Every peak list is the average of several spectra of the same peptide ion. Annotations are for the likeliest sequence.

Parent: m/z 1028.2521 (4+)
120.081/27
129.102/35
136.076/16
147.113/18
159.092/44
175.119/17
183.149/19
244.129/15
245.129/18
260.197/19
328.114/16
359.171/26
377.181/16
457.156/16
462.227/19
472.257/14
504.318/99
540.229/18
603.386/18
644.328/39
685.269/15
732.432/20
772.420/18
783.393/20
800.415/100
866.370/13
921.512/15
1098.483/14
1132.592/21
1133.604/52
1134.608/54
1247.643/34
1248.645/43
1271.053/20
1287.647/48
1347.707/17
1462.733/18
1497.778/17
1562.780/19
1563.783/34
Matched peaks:
120.081  immonium F
129.102  y1-H2O
147.113  y1
159.092  immonium W
244.129  b2
245.129  int PF
260.197  y2
328.114  int PDD
457.156  int PDDE
472.257  y8-NH3 2+
504.318  y4
540.229  int PPESE
603.386  y5
644.328  y11 2+
685.269  int PDDEVE
732.432  y6
772.420  a7
783.393  b7-NH3
800.415  b7
1287.647  y11
1497.778  y13
Rank 1: KDLESNIPPESEWGTVDAWDKNTPLPDDEVEVPFLK
Est. probability: 90%
Alternatives: none
Molecular formula: C185H277N43O63
Calculated mass: 4108.9793 Da
Intensity explained: 57%
Backbone bonds with an ion: 9 of 35

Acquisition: The sample was sourced from Escherichia coli. The method of fragmentation was HCD.